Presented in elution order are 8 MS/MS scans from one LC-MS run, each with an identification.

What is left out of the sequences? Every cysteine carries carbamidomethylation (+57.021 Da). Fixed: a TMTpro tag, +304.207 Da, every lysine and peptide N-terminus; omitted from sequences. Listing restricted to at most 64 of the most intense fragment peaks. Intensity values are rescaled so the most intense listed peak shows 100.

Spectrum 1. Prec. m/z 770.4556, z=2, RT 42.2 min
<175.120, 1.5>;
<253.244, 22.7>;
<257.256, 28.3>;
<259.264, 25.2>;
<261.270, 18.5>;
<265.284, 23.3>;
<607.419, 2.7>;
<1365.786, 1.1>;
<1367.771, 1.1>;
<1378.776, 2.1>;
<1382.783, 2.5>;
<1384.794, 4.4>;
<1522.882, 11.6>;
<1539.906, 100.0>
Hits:
1. SINNAEKR [high]
Modifications: only the fixed ones; Precursor error: -3.9 ppm
Fragment annotation:
175.120 → y1 +R
607.419 → y2 +K
1365.786 → b7
1539.906 → p

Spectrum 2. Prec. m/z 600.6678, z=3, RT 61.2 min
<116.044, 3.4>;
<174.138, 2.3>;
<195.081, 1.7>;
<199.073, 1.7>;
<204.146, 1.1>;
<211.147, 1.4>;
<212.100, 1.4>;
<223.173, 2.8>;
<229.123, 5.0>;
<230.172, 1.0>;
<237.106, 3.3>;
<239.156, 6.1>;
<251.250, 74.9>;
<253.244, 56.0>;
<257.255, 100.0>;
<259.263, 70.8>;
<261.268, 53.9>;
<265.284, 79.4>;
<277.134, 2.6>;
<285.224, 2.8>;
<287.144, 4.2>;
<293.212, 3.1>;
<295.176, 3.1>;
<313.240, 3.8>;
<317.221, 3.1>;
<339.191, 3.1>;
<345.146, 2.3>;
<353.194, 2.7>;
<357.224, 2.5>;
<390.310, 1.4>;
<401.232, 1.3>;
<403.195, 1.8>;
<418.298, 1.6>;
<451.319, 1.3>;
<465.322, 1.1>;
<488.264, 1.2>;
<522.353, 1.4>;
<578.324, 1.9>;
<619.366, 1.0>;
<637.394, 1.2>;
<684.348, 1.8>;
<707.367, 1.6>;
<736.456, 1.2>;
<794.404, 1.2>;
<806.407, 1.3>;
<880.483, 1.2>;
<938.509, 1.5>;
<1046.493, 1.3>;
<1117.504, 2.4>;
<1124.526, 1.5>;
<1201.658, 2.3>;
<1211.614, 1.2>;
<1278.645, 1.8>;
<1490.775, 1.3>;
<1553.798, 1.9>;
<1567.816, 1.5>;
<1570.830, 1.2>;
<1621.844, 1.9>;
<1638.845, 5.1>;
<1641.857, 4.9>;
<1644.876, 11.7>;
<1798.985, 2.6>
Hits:
1. LCESNRVDAK [high]
Modifications: only the fixed ones; Precursor error: -2.3 ppm
Fragment annotation:
451.319 → y1 +K
522.353 → y2 +A
637.394 → y3 +D
736.456 → y4 +V
418.298 → b1 +L
578.324 → b2 +C
707.367 → b3 +E
794.404 → b4 +S
1278.645 → b8
619.366 → y3-18
390.310 → a1

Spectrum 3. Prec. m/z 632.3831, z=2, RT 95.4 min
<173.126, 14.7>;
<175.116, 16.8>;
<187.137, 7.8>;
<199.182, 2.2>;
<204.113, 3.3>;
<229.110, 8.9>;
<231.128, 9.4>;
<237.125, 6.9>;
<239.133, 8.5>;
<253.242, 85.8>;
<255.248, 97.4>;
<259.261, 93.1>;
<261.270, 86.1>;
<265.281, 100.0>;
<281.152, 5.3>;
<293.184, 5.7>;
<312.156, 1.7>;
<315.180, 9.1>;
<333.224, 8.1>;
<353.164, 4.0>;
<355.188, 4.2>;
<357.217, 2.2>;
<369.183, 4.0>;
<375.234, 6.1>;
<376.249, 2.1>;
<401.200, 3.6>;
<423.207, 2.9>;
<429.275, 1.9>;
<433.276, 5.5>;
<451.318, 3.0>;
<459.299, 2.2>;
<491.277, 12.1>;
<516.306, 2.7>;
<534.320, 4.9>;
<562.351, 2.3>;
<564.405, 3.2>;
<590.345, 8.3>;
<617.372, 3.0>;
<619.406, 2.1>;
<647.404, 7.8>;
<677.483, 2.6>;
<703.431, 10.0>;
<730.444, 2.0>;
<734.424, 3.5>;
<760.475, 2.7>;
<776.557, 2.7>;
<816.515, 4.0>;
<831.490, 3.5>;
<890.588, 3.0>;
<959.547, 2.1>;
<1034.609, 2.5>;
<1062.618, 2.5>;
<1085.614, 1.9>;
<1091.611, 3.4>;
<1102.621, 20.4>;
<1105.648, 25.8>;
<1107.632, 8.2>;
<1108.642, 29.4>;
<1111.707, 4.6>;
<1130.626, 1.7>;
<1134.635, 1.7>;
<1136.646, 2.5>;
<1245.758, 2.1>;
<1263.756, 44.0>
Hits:
1. QTILESIR [high]
Modifications: only the fixed ones; Precursor error: -0.2 ppm
Fragment annotation:
175.116 → y1 +R
375.234 → y3 +SI
730.444 → y6 +ILE
831.490 → y7 +T
433.276 → b1 +Q
534.320 → b2 +T
647.404 → b3 +I
357.217 → y6-17(2+)
516.306 → b2-18
619.406 → a3
1263.756 → p

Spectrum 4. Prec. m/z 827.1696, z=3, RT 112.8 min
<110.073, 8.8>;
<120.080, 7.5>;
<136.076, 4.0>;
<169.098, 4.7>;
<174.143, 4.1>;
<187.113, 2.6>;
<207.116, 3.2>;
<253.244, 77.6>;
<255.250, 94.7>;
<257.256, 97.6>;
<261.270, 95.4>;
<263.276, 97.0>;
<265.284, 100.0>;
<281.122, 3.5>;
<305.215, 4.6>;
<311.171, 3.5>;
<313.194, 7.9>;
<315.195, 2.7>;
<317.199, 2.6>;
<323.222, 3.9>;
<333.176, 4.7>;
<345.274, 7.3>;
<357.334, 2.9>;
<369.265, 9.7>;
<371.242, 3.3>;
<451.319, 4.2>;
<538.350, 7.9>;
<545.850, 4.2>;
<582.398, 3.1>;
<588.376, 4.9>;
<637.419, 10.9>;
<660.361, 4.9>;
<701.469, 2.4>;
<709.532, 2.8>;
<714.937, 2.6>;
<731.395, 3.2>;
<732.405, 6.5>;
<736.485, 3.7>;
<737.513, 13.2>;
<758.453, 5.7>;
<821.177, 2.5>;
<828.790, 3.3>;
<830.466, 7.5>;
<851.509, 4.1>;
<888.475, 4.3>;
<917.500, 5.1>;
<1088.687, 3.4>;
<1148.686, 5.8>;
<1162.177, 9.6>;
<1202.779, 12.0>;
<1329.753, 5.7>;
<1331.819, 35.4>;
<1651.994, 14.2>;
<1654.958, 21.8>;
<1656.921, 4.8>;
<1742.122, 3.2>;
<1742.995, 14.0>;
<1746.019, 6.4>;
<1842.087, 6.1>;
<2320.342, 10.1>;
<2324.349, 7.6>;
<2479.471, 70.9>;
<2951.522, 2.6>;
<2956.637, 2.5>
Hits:
1. KPPASLEPSLDVVSK [high]
Modifications: only the fixed ones; Precursor error: -0.4 ppm
Fragment annotation:
451.319 → y1 +K
538.350 → y2 +S
637.419 → y3 +V
736.485 → y4 +V
851.509 → y5 +D
1148.686 → y8 +PSL
1742.995 → y14
737.513 → b1 +K
369.265 → b1(2+)
1202.779 → b6
1331.819 → b7 +E
714.937 → b8(2+) +P
758.453 → b9(2+) +S
709.532 → a1
821.177 → p-18(3+)
305.215 → tag ion

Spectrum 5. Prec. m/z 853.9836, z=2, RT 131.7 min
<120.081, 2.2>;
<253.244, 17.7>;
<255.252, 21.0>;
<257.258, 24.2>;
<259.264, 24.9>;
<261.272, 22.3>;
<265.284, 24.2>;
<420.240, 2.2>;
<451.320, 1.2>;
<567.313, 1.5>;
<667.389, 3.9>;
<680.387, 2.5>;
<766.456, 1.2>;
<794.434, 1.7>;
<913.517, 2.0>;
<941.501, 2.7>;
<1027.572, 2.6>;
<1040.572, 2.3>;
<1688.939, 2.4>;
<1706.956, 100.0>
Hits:
1. DFINFVSEK [high]
Modifications: only the fixed ones; Precursor error: -0.6 ppm; Organism: Cricetulus griseus
Fragment annotation:
451.320 → y1 +K
667.389 → y3 +SE
766.456 → y4 +V
913.517 → y5 +F
1027.572 → y6 +N
420.240 → b1 +D
567.313 → b2 +F
680.387 → b3 +I
794.434 → b4 +N
941.501 → b5 +F
1040.572 → b6 +V
1706.956 → p
120.081 → imm F

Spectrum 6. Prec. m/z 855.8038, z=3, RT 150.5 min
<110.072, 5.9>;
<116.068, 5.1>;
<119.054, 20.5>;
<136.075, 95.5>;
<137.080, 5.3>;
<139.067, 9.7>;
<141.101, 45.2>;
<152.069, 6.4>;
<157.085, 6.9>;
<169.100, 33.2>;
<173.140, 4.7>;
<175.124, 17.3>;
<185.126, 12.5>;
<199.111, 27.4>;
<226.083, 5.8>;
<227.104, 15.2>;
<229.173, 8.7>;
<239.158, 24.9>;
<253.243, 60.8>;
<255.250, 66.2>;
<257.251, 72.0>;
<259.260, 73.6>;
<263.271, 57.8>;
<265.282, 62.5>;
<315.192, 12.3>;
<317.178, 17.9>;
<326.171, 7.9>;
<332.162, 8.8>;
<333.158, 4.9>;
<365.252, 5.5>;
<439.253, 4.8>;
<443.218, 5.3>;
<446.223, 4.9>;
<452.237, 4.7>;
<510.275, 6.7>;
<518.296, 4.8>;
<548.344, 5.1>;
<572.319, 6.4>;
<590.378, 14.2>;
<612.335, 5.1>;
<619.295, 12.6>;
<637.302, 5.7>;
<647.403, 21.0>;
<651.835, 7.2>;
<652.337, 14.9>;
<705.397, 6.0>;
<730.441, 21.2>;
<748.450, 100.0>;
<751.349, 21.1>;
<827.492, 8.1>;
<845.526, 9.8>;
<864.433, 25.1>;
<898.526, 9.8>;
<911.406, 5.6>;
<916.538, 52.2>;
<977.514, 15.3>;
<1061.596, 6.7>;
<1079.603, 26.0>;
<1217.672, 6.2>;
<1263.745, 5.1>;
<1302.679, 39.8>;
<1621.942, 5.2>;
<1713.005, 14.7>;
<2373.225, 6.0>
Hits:
1. SVVGTPAYLAPEVLLNQGYNR [very high]
Modifications: only the fixed ones; Precursor error: -1.1 ppm
Fragment annotation:
637.302 → y5
751.349 → y6 +N
864.433 → y7 +L
977.514 → y8 +L
1302.679 → y11 +PEV
651.835 → y11(2+)
590.378 → b3 +SVV
647.403 → b4 +G
748.450 → b5 +T
916.538 → b7 +PA
1079.603 → b8 +Y
730.441 → b5-18
827.492 → b6-18
898.526 → b7-18
1061.596 → b8-18
326.171 → internal-PEV
332.162 → internal-PAY
439.253 → internal-PEVL
136.075 → imm Y
137.080 → imm Y isotope

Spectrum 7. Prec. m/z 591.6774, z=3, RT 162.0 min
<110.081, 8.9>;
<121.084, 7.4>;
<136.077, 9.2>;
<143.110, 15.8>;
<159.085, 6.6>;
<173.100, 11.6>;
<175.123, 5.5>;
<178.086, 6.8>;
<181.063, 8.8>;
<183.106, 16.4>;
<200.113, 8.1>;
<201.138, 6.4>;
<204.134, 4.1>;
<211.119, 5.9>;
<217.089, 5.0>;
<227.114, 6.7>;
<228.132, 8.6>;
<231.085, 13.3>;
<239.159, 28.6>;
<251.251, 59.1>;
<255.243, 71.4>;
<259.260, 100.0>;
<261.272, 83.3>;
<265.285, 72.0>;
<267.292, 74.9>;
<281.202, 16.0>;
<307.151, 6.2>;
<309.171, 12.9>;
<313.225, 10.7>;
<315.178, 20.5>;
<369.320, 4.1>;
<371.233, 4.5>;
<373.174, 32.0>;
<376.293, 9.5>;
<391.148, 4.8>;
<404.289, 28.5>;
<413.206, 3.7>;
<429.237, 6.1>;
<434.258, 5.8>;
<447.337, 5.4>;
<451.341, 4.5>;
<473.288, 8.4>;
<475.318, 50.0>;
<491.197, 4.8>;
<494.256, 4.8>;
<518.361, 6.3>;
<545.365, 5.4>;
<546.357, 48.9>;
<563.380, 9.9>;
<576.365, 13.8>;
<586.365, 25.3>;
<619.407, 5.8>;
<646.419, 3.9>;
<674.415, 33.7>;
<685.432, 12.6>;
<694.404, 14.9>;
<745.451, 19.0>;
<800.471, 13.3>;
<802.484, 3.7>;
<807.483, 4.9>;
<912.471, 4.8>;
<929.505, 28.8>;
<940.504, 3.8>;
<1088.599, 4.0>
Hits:
1. VAAQAVEDVLNIAR [very high]
Modifications: only the fixed ones; Precursor error: -0.7 ppm
Fragment annotation:
473.288 → y4
586.365 → y5 +L
685.432 → y6 +V
800.471 → y7 +D
929.505 → y8 +E
404.289 → b1 +V
475.318 → b2 +A
546.357 → b3 +A
674.415 → b4 +Q
745.451 → b5 +A
1088.599 → b8 +VED
912.471 → y8-17
376.293 → a1
518.361 → a3
646.419 → a4

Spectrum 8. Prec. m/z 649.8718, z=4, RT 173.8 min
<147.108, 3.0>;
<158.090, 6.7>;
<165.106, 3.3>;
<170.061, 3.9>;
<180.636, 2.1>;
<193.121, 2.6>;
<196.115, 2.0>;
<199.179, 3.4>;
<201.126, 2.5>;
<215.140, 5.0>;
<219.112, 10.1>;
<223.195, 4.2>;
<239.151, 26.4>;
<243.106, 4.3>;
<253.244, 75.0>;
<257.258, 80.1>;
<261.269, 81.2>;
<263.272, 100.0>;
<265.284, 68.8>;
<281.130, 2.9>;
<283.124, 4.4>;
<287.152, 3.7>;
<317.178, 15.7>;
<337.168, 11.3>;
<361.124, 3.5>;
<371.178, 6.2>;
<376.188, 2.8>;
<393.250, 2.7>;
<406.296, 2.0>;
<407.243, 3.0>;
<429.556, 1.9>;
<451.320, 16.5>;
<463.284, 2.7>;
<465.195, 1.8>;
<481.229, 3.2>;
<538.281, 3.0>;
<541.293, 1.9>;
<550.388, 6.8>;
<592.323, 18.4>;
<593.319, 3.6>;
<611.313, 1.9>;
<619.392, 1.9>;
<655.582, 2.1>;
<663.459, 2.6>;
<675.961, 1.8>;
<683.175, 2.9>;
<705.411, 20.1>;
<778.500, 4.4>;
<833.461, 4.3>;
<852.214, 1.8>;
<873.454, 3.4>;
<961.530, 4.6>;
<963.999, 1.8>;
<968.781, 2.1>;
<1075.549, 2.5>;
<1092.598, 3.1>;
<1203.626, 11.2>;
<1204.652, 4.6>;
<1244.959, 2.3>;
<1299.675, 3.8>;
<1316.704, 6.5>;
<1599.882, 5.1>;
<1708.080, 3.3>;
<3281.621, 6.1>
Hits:
1. TGEIQGANQLLELFDLVK [high]
Modifications: only the fixed ones; Precursor error: -7.2 ppm
Fragment annotation:
451.320 → y1 +K
550.388 → y2 +V
778.500 → y4 +DL
463.284 → b2 +TG
592.323 → b3 +E
705.411 → b4 +I
833.461 → b5 +Q
961.530 → b7 +GA
1203.626 → b9 +NQ
1316.704 → b10 +L
873.454 → b6-17
1299.675 → b10-17

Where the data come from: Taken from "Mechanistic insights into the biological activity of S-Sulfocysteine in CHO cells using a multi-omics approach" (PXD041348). In terms of species, the sample is from Cricetulus griseus. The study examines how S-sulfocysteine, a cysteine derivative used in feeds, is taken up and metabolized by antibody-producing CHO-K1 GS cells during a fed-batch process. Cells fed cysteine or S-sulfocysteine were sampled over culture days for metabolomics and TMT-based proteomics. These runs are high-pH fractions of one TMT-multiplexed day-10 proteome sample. Sample conditions: run type: fraction series; strain: CHO-K1 GS; material: cells; extract: tryptic peptides, high pH reversed-phase fraction; fraction: fraction 3. Proteolysis was carried out with trypsin. Acquisition was done on timsTOF Pro.